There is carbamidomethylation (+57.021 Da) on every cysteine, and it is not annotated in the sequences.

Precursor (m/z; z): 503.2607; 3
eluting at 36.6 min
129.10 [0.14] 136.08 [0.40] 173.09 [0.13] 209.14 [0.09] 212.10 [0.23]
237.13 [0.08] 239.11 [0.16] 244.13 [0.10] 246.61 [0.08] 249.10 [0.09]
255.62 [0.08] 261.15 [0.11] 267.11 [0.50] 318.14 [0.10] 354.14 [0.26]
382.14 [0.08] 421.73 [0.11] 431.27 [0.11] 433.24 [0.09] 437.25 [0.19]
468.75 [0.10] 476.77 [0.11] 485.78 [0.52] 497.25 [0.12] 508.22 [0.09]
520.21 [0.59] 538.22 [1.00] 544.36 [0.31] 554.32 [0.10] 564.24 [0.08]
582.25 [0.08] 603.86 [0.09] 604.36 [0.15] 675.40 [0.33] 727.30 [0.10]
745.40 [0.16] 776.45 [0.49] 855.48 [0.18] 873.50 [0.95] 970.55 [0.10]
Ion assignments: 431.27 y3 +QRK, 544.36 y4 +L, 675.40 y5 +M, 776.45 y6 +T, 873.50 y7 +P, 437.25 y7^2+, 970.55 y8 +P, 485.78 y8^2+, 267.11 b2 +HE, 354.14 b3 +S, 538.22 b5 +PS, 318.14 b6^2+ +P, 129.10 y1-18, 855.48 y7-18, 476.77 y8-18^2+, 249.10 b2-18, 520.21 b5-18, 239.11 a2, 497.25 precursor-18^3+
Leading candidate: HESPSPPTMLQRK (0.99)
Modified residues: none
Molecular formula: C64H106N20O20S
Monoisotopic mass: 1506.7613 Da
Explained intensity: 71%
Bonds covered: 8 of 12
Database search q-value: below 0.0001
Species: Trichoplusia ni
Neutral mass: 1506.760 Da
Order not shown by the fragments: H1-E2, P4-S5, Q11-K13

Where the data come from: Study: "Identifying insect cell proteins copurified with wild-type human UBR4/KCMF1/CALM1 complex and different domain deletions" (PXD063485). Source species: Trichoplusia ni. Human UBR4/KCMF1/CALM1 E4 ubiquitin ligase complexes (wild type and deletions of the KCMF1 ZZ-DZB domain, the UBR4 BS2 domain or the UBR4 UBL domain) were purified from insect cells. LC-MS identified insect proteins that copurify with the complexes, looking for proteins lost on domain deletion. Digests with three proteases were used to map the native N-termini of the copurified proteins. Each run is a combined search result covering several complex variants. Conditions of this sample: strain: High Five cells; material: purified recombinant human UBR4/KCMF1/CALM1 complex with copurified insect proteins; extract: HisTrap affinity and size-exclusion purification. The digesting enzyme was trypsin. How were the spectra acquired? On Orbitrap Exploris 480, using HCD.